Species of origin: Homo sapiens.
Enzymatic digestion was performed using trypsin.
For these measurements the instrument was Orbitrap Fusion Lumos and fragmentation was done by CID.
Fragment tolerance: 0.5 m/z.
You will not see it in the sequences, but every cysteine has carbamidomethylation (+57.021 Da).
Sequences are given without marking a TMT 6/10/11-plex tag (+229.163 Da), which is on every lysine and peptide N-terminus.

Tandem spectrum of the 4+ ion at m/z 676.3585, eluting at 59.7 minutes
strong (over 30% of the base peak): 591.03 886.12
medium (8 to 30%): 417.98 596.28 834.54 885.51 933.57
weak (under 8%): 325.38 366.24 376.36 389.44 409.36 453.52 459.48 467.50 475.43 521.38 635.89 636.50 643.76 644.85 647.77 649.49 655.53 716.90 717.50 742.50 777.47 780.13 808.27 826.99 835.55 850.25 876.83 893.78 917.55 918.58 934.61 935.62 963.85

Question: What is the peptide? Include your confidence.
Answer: QYQQGVPAGHHPQQPGGGGLLPLH, 0.99

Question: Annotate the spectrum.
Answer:
366.24  y3 +PLH
917.55  y10
635.89  y13++ +PQQ
885.51  y18++
591.03  y18+++
521.38  b2 +QY
777.47  b4 +QQ
834.54  b5 +G
417.98  b5++
933.57  b6 +V
716.90  b11++
596.28  b14+++ +PQQ
835.55  b5 isotope
918.58  y10 isotope
934.61  b6 isotope